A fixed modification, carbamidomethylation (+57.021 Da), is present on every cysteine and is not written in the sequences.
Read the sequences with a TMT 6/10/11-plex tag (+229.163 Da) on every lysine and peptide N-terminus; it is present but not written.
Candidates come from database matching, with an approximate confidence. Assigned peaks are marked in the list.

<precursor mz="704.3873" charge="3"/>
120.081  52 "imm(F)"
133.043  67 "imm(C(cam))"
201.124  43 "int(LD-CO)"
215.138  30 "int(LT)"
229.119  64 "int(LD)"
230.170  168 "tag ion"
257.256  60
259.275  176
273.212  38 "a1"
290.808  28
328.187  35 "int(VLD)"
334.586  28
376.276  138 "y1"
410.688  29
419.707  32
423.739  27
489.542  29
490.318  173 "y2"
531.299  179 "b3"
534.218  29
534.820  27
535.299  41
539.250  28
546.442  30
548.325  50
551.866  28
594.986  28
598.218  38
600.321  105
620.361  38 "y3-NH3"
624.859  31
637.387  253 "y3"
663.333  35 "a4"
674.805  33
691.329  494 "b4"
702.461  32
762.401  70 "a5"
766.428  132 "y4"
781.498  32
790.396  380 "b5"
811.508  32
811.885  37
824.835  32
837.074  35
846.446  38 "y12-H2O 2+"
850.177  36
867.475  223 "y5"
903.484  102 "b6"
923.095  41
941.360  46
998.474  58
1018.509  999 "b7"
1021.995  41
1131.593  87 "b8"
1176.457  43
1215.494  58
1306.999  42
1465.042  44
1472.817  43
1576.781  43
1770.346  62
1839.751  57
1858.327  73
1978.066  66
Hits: {"ATECVLDLLTEFNK": "99%"}
Formula: C88[13C]8H157N19[15N]2O29S
Precursor mass error: +0.7 ppm
Share of listed intensity explained: 68%
Bonds covered: 11 of 13
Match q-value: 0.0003
Organism: Mytilus galloprovincialis
Residues whose order the peaks leave open: A1-E3

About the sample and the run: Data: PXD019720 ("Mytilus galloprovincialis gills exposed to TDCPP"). Sample from Mytilus galloprovincialis. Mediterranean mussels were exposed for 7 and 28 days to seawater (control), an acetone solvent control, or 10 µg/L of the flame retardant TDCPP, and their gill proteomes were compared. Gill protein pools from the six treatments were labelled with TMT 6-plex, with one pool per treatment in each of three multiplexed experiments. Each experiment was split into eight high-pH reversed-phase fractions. Recorded for this sample: run type: fraction series; material: gills; mixed conditions: control, solvent control (acetone) and TDCPP 10 µg/L at 7 and 28 days; extract: high pH reversed-phase peptide fraction; fraction: fraction 5. Digestion enzyme: trypsin. Analysis was carried out on LTQ Orbitrap Elite.